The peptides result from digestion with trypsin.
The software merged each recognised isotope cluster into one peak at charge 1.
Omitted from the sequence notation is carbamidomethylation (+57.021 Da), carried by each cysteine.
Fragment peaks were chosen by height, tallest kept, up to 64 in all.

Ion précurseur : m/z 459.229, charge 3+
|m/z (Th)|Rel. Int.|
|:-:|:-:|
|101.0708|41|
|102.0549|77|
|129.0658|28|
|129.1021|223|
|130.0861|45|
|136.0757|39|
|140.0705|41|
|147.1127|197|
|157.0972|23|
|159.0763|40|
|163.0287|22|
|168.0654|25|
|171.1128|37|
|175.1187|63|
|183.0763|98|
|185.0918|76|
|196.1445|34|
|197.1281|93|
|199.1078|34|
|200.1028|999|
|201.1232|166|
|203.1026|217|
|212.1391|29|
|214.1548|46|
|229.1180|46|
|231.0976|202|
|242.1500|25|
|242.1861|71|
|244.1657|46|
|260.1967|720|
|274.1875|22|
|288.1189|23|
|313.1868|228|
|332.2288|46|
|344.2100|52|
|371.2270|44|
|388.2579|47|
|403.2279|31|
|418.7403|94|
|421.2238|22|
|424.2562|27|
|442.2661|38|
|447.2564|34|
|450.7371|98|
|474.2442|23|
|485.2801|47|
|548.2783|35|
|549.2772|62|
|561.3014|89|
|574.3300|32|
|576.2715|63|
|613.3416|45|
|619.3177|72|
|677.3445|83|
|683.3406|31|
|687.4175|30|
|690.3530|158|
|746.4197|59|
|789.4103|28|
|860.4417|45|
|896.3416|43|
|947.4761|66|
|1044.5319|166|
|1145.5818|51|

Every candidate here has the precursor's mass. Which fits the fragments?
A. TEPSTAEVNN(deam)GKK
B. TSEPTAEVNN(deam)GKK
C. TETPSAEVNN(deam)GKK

The peptide is TETPSAEVNN(deam)GKK (C). b and y ions matched in the spectrum: 8 for A, 6 for B and 11 for C.

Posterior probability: 98%
Labelled peaks: 102.0549 immonium E; 129.1021 y1-H2O; 130.0861 y1-NH3; 147.1127 y1; 203.1026 a2; 231.0976 b2; 288.1189 SAE internal; 332.2288 y3; 447.2564 y4; 474.2442 y9^2+; 561.3014 y5; 789.4103 y7; 860.4417 y8; 947.4761 y9; 1044.5319 y10; 1145.5818 y11